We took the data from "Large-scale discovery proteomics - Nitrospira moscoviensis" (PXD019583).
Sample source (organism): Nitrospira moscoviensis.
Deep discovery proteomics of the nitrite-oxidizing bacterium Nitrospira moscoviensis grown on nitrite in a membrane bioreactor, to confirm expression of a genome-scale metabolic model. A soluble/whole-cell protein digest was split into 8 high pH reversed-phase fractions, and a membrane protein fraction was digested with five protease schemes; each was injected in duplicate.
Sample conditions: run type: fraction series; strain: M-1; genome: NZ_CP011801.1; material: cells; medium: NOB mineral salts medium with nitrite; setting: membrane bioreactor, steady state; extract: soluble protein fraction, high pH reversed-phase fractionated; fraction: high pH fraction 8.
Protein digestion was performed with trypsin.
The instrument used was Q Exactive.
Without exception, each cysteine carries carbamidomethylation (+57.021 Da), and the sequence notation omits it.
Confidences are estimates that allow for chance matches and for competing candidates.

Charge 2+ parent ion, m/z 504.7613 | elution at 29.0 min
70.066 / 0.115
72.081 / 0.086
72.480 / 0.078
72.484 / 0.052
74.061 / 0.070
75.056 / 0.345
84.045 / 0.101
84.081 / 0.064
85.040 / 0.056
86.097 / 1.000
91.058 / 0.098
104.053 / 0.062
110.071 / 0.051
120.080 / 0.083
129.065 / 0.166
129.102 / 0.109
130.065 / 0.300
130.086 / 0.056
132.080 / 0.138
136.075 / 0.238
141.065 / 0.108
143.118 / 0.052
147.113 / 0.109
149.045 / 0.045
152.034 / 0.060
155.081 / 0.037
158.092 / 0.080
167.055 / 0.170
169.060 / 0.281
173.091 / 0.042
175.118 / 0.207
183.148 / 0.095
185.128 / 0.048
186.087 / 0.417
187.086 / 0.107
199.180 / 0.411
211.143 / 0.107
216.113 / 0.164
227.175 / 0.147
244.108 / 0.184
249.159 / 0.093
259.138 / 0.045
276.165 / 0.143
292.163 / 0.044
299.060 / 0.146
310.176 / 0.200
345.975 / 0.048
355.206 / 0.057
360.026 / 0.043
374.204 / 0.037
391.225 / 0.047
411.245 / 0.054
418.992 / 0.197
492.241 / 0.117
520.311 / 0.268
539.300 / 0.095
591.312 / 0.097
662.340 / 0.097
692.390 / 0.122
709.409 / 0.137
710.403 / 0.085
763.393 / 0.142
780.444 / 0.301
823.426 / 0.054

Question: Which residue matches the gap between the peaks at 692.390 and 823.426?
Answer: Subtraction gives 131.036, which matches the residue mass of methionine (M) (131.040).

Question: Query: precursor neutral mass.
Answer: Using (m/z − 1.00728) × 2, the mass is 1007.508 Da.

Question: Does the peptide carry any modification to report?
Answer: None.

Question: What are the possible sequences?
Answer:
1. GQMTAPIYK	almost certain

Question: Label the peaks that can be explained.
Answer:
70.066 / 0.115 imm P
72.081 / 0.086 ?
72.480 / 0.078 ?
72.484 / 0.052 ?
74.061 / 0.070 imm T
75.056 / 0.345 ?
84.045 / 0.101 imm Q-NH3
84.081 / 0.064 imm K-NH3
85.040 / 0.056 ?
86.097 / 1.000 imm L/I
91.058 / 0.098 ?
104.053 / 0.062 imm M
110.071 / 0.051 ?
120.080 / 0.083 ?
129.065 / 0.166 ?
129.102 / 0.109 y1-H2O
130.065 / 0.300 ?
130.086 / 0.056 y1-NH3
132.080 / 0.138 ?
136.075 / 0.238 imm Y
141.065 / 0.108 ?
143.118 / 0.052 ?
147.113 / 0.109 y1
149.045 / 0.045 ?
152.034 / 0.060 ?
155.081 / 0.037 ?
158.092 / 0.080 a2
167.055 / 0.170 ?
169.060 / 0.281 b2-NH3
173.091 / 0.042 ?
175.118 / 0.207 ?
183.148 / 0.095 ?
185.128 / 0.048 ?
186.087 / 0.417 b2
187.086 / 0.107 ?
199.180 / 0.411 ?
211.143 / 0.107 ?
216.113 / 0.164 ?
227.175 / 0.147 ?
244.108 / 0.184 ?
249.159 / 0.093 ?
259.138 / 0.045 ?
276.165 / 0.143 ?
292.163 / 0.044 y2-H2O
299.060 / 0.146 ?
310.176 / 0.200 y2
345.975 / 0.048 ?
355.206 / 0.057 ?
360.026 / 0.043 ?
374.204 / 0.037 internal PIY
391.225 / 0.047 ?
411.245 / 0.054 ?
418.992 / 0.197 ?
492.241 / 0.117 ?
520.311 / 0.268 y4
539.300 / 0.095 ?
591.312 / 0.097 ?
662.340 / 0.097 ?
692.390 / 0.122 y6
709.409 / 0.137 ?
710.403 / 0.085 ?
763.393 / 0.142 ?
780.444 / 0.301 ?
823.426 / 0.054 y7
Probable co-eluting peptide: LLAGLQHVR [z=2] - y1 175.118, b2 227.175, y3 411.245, y4 539.300, y6 709.409, y7 780.444